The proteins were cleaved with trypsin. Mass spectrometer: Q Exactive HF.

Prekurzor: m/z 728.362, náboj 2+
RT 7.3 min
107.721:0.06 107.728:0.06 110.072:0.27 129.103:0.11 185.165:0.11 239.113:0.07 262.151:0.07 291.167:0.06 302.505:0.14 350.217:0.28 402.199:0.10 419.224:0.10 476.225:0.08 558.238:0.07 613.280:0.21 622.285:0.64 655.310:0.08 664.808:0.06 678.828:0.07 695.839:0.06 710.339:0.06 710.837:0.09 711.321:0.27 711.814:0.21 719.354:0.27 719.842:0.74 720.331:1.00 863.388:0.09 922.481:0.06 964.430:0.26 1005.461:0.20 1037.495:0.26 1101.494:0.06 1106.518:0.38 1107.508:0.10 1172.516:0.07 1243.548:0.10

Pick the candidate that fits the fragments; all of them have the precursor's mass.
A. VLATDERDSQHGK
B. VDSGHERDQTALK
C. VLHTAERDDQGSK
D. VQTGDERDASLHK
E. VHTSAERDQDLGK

C
Matched b and y ions per candidate: 5 for A, 2 for B, 11 for C, 2 for D and 2 for E.

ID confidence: 99%
What each peak is: imm(H) (110.072), y1-18 (129.103), a2 (185.165), int(HT) (239.113), y3 (291.167), b3 (350.217), y4-17 (402.199), y4 (419.224), y11-18^2+ (613.280), y11^2+ (622.285), b12^2+ (655.310), y12^2+ (678.828), parent-18^2+ (719.354), parent-17^2+ (719.842), b8 (922.481), y9 (1005.461), b9 (1037.495), y10 (1106.518), y11 (1243.548)